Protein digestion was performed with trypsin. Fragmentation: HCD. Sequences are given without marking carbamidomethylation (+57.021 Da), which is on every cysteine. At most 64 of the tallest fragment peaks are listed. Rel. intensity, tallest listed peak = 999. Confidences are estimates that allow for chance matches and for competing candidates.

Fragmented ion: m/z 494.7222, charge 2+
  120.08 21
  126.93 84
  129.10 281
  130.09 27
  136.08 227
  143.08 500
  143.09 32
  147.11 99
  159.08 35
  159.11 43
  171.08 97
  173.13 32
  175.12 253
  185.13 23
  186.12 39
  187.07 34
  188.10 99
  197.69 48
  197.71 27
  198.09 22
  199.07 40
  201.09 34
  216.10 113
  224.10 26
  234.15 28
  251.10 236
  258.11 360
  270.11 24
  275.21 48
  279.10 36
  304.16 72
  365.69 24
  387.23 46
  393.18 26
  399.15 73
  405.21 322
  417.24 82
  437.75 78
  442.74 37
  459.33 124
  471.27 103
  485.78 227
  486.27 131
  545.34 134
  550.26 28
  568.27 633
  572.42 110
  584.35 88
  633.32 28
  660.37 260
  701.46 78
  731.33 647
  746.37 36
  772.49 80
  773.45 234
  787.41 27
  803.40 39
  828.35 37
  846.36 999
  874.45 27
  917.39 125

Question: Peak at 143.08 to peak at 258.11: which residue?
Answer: They sit 115.03 apart, and that matches aspartate (D) (residue mass 115.03).

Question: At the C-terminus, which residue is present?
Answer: R, arginine.

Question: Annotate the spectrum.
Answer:
136.08  imm(Y)
143.08  b2
159.08  int AD-CO
175.12  y1
187.07  int AD
251.10  int DY-CO
258.11  b3
279.10  int DY
304.16  y2
405.21  y3
550.26  y4-H2O
568.27  y4
731.33  y5
828.35  y6-H2O
846.36  y6
917.39  y7

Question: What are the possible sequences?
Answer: AADYYTQ(+0.98)R
Assignment confidence: 0.99
Close rivals: none found